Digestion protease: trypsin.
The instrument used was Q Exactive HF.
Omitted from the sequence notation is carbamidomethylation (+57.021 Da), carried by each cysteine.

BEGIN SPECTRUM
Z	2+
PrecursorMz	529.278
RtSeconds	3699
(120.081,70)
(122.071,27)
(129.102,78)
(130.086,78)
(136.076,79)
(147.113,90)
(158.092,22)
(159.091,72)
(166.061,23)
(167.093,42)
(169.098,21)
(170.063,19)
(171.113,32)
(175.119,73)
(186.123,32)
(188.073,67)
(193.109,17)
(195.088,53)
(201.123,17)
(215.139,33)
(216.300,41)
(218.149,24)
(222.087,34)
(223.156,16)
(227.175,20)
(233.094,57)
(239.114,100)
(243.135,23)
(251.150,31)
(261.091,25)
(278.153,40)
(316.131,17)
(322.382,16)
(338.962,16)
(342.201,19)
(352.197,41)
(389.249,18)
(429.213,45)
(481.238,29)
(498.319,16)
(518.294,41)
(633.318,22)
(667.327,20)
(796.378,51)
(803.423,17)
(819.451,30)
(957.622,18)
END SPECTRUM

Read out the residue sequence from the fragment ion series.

At charge 2+, a precursor m/z of 529.278 gives a neutral mass of 1056.541 Da.

The y ladder begins at 19.018 (water plus a proton) and is read from the C-terminus:
y1 147.113: +128.095 = K
y2 278.153: +131.040 = M
y(n) 819.451: +541.298 = residues not identified by this step
Step from the last y ion to MH+: 238.10 = possibly H + T (order not shown)

b series, N-terminal residue first, counted from a proton (1.007):
b2 239.114: +238.107 = possibly H + T (order not shown)
b3 352.197: +113.083 = L/I
b4 481.238: +129.041 = E
b5 667.327: +186.089 = W
Step from the final b ion to the whole peptide (MH+ - H2O): 372.21 = residues not identified by this step

b 667.327 plus y 278.153 differs from the neutral mass plus two protons by 113.08 = L/I

Together the steps give [gap 238.107]LEWLMK, with each open stretch written as its mass. Leu and Ile weigh the same, so both are written L.

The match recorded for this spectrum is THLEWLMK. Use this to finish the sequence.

TH accounts for the 238.107 gap (calc. 238.107).
Total: 1056.543 Da calculated, 1056.541 Da from the precursor.

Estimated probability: 0.99
Peak assignments: 147.113 y_1; 278.153 y_2; 819.451 y_6; 239.114 b_2; 352.197 b_3; 481.238 b_4; 667.327 b_5; 129.102 y_1-H2O; 130.086 y_1-NH3; 429.213 internal-LEW; 159.091 Imm-W